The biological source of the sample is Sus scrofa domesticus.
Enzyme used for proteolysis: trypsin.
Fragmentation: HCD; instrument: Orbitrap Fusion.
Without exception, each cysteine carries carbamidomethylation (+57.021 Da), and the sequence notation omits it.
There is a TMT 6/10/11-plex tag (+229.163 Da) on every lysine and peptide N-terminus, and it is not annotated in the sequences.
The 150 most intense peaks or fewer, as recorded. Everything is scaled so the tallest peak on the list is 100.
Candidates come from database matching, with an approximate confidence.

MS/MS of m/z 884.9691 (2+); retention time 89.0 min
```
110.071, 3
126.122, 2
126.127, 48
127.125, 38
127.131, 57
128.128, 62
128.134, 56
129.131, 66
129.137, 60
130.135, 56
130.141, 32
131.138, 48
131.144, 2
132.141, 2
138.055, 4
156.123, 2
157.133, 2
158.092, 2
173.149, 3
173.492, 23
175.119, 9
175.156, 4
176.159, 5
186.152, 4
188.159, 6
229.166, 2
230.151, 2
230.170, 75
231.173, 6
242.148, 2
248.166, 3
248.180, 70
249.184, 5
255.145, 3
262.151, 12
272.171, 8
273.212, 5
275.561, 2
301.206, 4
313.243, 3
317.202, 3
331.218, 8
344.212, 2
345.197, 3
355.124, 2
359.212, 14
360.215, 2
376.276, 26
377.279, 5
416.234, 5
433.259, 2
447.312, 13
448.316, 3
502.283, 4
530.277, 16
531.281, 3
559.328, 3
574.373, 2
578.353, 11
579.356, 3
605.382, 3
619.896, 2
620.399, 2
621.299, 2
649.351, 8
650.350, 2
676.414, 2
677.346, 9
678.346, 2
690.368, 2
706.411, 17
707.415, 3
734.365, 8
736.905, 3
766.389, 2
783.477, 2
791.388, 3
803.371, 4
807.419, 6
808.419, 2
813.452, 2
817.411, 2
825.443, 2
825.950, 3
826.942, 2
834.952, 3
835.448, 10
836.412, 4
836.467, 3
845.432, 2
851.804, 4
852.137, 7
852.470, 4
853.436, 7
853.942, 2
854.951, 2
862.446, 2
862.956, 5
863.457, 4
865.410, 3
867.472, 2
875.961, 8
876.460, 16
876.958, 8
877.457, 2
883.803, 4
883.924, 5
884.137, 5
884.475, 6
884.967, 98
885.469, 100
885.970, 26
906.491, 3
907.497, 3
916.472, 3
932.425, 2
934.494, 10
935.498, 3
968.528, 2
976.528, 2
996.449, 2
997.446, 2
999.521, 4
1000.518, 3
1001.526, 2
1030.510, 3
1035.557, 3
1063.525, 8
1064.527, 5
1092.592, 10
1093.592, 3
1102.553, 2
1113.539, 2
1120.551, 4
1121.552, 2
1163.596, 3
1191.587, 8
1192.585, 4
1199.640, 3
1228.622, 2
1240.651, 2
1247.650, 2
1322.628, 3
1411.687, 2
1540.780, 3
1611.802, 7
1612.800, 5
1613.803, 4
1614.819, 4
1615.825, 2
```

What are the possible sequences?
EGNFGTVEGAMAK - firm, 99%

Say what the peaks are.
reporter ion	126.122
reporter ion	126.127
reporter ion	127.125
reporter ion	127.131
reporter ion	128.128
reporter ion	128.134
reporter ion	129.131
reporter ion	129.137
reporter ion	130.135
reporter ion	130.141
reporter ion	131.138
reporter ion	131.144
reporter ion iso1	132.141
tag ion	230.170
tag ion iso1	231.173
a1	331.218
b1	359.212
b1 iso1	360.215
y1	376.276
y1 iso1	377.279
b2	416.234
y2	447.312
y2 iso1	448.316
a3	502.283
b3	530.277
b3 iso1	531.281
y3	578.353
y3 iso1	579.356
a4	649.351
a4 iso1	650.350
b4	677.346
b4 iso1	678.346
y5	706.411
y5 iso1	707.415
b5	734.365
b6-H2O	817.411
y6	835.448
parent-H2O²⁺	875.961
parent-NH3²⁺	876.460
parent-NH3²⁺ iso1	876.958
parent-NH3²⁺ iso2	877.457
parent²⁺	884.967
parent²⁺ iso1	885.469
parent²⁺ iso2	885.970
b7-H2O	916.472
b8	1063.525
b8 iso1	1064.527
y9	1092.592
y9 iso1	1093.592
b9	1120.551
b9 iso1	1121.552
a10	1163.596
b10	1191.587
b10 iso1	1192.585
b11	1322.628

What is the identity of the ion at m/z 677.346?
m/z 677.346 is labelled b4, which refers to the first 4 residues (EGNF), charge 1+.

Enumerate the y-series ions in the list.
y1, y2, y3, y5, y6 and y9.

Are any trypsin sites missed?
Missed sites: 0.

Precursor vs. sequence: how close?
Compared with the calculated m/z (884.9688), the error amounts to +0.3 ppm.